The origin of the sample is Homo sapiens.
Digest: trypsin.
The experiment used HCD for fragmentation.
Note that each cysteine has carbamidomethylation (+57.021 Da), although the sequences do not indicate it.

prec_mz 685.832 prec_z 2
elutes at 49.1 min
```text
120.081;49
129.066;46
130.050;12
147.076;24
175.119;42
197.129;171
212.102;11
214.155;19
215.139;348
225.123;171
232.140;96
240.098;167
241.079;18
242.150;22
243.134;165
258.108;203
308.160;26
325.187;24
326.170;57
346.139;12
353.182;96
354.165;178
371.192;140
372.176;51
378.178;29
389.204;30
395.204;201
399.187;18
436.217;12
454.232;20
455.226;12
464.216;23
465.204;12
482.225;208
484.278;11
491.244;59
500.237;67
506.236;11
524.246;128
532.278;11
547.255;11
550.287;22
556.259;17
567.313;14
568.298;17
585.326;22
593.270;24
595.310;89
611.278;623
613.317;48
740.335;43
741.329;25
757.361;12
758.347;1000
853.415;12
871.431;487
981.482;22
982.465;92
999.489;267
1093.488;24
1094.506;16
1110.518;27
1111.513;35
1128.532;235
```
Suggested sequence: ELEQLFSQ[+0.9840]YGR
How sure: 0.99
Mods: deamidation on Q8
Formula: C61H91N15O21
Share of listed intensity explained: 89%
Cleavages seen: 9 of 10
Observed mass: 1369.649 Da
Assignments: y6 at 758.347 | y5 at 611.278 | y7 at 871.431 | a2 at 215.139 | y8 at 999.489 | y9 at 1128.532 | b4-H2O at 482.225 | EQ internal at 258.108 | y3 at 395.204 | b3-H2O at 354.165 | b2-H2O at 225.123 | EQ-H2O internal at 240.098 | b2 at 243.134 | LEQ internal at 371.192 | y4 at 524.246 | y2 at 232.140 | LEQ-H2O internal at 353.182 | y8-NH3 at 982.465 | b5-H2O at 595.310 | b4 at 500.237 | y8-H2O++ at 491.244 | b3 at 372.176 | imm F at 120.081 | b5 at 613.317 | y6-H2O at 740.335 | y1 at 175.119 | y9-NH3 at 1111.513 | y3-NH3 at 378.178 | y9-H2O at 1110.518 | y5-H2O at 593.270 | QL internal at 242.150 | y8-H2O at 981.482 | a5 at 585.326 | QL-CO internal at 214.155 | y9-NH3++ at 556.259 | y7++ at 436.217 | y7-H2O at 853.415 | y4-H2O at 506.236 | LEQL internal at 484.278